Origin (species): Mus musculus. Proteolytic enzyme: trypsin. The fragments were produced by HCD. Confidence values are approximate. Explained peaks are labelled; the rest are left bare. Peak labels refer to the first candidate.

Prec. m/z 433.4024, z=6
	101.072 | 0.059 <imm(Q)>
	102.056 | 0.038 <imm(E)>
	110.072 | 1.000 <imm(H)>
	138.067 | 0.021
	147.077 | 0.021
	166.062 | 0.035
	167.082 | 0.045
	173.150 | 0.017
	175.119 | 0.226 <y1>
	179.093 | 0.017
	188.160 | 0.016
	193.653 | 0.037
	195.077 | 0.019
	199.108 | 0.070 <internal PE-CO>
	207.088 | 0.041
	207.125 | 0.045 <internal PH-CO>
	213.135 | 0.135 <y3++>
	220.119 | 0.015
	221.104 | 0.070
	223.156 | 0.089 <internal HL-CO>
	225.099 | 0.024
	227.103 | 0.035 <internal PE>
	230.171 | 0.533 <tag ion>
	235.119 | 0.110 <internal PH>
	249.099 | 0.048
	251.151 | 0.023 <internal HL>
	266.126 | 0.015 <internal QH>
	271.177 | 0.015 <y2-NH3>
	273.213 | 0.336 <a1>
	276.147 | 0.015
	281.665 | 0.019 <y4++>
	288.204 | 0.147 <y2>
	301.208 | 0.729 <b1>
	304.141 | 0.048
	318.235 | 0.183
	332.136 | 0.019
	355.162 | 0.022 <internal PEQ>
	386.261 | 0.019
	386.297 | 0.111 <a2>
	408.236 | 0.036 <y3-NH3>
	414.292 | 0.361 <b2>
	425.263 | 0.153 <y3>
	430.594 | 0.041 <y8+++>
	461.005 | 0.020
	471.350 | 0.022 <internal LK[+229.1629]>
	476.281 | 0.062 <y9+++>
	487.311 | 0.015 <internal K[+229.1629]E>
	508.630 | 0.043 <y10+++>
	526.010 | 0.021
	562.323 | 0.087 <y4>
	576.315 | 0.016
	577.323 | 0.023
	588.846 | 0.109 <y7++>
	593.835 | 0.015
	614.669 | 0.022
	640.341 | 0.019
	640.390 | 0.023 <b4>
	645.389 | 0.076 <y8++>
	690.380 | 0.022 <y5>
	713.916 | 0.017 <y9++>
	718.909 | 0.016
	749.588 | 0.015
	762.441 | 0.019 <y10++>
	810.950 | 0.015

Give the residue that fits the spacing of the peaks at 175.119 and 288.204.
The step is 113.085; leucine or isoleucine (L/I) has residue mass 113.084 and matches it.

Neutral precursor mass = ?
(m/z − 1.00728) × 6 = 2594.371 Da.

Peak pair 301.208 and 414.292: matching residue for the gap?
The gap is 113.084, which matches leucine or isoleucine (L/I), residue mass 113.084.

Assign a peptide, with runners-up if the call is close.
1) [+229.1629]-AIPEQHS[+79.9663]PHLK[+229.1629]EQHHIR, secure

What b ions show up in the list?
b1, b2 and b4.